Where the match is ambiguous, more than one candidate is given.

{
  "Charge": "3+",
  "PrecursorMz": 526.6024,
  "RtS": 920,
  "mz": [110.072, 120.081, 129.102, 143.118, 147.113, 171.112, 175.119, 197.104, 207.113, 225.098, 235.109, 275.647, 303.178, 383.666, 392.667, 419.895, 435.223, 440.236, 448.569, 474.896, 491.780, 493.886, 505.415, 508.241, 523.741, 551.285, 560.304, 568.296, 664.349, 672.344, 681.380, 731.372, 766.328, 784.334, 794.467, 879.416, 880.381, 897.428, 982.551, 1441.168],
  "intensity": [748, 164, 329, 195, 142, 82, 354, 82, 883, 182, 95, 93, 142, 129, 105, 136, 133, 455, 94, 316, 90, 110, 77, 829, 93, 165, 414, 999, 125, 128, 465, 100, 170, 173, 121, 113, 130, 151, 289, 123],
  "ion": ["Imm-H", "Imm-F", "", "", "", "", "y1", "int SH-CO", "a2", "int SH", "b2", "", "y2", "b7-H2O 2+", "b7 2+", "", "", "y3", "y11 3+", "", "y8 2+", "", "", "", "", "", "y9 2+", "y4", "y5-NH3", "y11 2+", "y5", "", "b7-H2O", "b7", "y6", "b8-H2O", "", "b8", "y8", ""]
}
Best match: SFSHHSTLIQHQR (0.99)
Elemental formula: C68H104N24O20; Theoretical neutral mass: 1576.7859 Da; Matched intensity: 69%; Cleavages seen: 9 of 12; Protein match: Transcriptional repressor RHIT (ZNF205, O95201); Protein positions: 372-384; Taxon: Homo sapiens

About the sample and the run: This sample is of Homo sapiens origin. Sample conditions: treatment: SP1 motif DNA; method: label-free. Protease for the digest: trypsin. Note that fragmentation was by HCD.